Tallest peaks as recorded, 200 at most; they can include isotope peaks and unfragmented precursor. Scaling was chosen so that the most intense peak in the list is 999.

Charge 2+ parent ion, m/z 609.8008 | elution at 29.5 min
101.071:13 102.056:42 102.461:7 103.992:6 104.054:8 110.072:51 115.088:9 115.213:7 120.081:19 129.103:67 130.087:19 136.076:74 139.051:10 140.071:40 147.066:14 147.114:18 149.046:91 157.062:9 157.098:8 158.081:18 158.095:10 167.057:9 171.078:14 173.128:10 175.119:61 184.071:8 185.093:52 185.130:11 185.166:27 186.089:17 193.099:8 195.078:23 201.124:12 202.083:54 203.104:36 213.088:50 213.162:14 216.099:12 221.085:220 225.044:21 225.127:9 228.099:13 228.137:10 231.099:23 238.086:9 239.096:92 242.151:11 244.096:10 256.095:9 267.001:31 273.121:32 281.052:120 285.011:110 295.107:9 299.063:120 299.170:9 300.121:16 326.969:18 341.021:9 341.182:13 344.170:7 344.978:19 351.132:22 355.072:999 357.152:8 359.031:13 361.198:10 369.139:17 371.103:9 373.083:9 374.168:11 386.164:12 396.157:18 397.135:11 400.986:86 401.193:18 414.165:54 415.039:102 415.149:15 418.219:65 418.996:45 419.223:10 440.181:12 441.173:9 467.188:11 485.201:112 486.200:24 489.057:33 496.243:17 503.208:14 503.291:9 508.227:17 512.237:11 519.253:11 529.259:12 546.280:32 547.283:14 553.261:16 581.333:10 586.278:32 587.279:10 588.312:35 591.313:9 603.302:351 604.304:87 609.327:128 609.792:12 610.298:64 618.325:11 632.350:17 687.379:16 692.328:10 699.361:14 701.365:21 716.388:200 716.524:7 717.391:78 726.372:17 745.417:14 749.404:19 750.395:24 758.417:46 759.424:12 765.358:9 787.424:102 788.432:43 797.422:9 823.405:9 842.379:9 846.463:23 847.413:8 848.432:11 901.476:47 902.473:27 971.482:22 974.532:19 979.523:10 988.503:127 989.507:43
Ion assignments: 175.12 is y1, 361.20 is y2, 418.22 is y3, 546.28 is y4, 603.30 is y5, 716.39 is y6, 787.42 is y7, 901.48 is y8, 988.50 is y9, 231.10 is b2, 503.21 is b5, 158.10 is y1-17, 344.17 is y2-17, 401.19 is y3-17, 529.26 is y4-17, 586.28 is y5-17, 699.36 is y6-17, 971.48 is y9-17, 213.09 is b2-18, 300.12 is b3-18, 414.17 is b4-18, 415.15 is b4-17, 485.20 is b5-18, 102.06 is a1, 203.10 is a2, 242.15 is ALG internal, 273.12 is SNA internal, 299.17 is NAL internal, 374.17 is TSNA internal, 101.07 is Q immonium, 419.22 is y3+i, 486.20 is b5-18+i, 547.28 is y4+i, 587.28 is y5-17+i, 604.30 is y5+i, 717.39 is y6+i, 788.43 is y7+i, 902.47 is y8+i, 989.51 is y9+i
Putative peptide: ETSNALGQGWR [99%]
Modifications: none
Molecular formula: C51H79N17O18
Precursor error: +6.7 ppm
Bonds covered: 9 of 10
From protein: Translation factor GUF1, mitochondrial (GUF1, P46943)
Protein positions: 374-384
Observed mass: 1217.587 Da
Order not fixed by the main ion series: E1-T2

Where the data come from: The biological source of the sample is Saccharomyces cerevisiae. Sample details: material: mitochondria; genotype: fmp40 deletion; method: Orbitrap Exploris 480, DDA positive mode. Digestion protease: trypsin. Fragmentation used: HCD.